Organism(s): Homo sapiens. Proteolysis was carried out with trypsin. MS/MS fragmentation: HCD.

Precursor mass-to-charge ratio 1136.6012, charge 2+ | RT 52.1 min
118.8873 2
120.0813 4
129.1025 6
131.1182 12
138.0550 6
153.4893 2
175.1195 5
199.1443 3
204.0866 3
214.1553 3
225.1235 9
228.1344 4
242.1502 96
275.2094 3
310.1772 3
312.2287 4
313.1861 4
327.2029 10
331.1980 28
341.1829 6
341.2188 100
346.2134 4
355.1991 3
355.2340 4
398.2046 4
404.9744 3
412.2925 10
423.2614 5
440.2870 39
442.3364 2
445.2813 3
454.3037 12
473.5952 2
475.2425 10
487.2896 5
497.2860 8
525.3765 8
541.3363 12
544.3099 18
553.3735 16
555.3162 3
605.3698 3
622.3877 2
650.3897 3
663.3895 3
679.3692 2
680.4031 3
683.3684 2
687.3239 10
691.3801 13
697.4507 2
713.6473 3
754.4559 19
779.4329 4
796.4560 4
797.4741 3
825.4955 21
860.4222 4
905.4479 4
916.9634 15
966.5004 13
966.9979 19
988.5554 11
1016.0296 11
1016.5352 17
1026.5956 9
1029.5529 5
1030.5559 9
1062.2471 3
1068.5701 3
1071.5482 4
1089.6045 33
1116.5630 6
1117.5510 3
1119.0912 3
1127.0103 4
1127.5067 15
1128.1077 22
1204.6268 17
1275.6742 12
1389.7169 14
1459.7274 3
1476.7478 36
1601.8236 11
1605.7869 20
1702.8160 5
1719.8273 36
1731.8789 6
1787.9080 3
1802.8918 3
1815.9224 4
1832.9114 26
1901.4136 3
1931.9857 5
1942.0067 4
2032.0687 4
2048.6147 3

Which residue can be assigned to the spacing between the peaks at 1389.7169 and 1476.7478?
A residue mass of 87.0320, that of serine (S), matches the observed gap of 87.0309.

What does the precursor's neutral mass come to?
It comes to 2271.188 Da, via (m/z − 1.00728) × 2.

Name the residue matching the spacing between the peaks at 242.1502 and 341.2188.
For a gap of 99.0686, the match is valine (V), with residue mass 99.0684.

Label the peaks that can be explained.
331.1980 is y3+ +PSK; 541.3363 is y5+ +PL; 754.4559 is y7+ +GR; 825.4955 is y8+ +A; 988.5554 is y9+ +Y; 1089.6045 is y10+ +T; 1204.6268 is y11+ +D; 1275.6742 is y12+ +A; 1389.7169 is y13+ +N; 1476.7478 is y14+ +S; 1605.7869 is y15+ +E; 1719.8273 is y16+ +N; 860.4222 is y16++; 1832.9114 is y17+ +L; 916.9634 is y17++; 1931.9857 is y18+ +V; 966.5004 is y18++; 1016.0296 is y19++ +V; 242.1502 is b2+ +LQ; 341.2188 is b3+ +V; 440.2870 is b4+ +V; 553.3735 is b5+ +L; 796.4560 is b7+ +NE; 1068.5701 is b10+ +SNA; 1731.8789 is b16+; 1942.0067 is b18+ +PL; 129.1025 is y1-H2O+; 313.1861 is y3-H2O+; 680.4031 is y6-NH3+; 1459.7274 is y14-NH3+; 1702.8160 is y16-NH3+; 1071.5482 is y20-NH3++; 225.1235 is b2-NH3+; 423.2614 is b4-NH3+; 650.3897 is b6-NH3+; 779.4329 is b7-NH3+; 214.1553 is a2+; 412.2925 is a4+; 525.3765 is a5+; 199.1443 is VV internal; 228.1344 is QV internal; 312.2287 is VVL internal; 327.2029 is QVV internal; 966.9979 is y18++ isotope; 1016.5352 is y19++ isotope

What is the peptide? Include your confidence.
LQVVLNESNADTYAGRPLPSK, confident

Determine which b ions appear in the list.
b2, b3, b4, b5, b7, b10, b16 and b18.

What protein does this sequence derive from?
Structural maintenance of chromosomes flexible hinge domain-containing protein 1 (SMCHD1, A6NHR9), residues 792 to 812.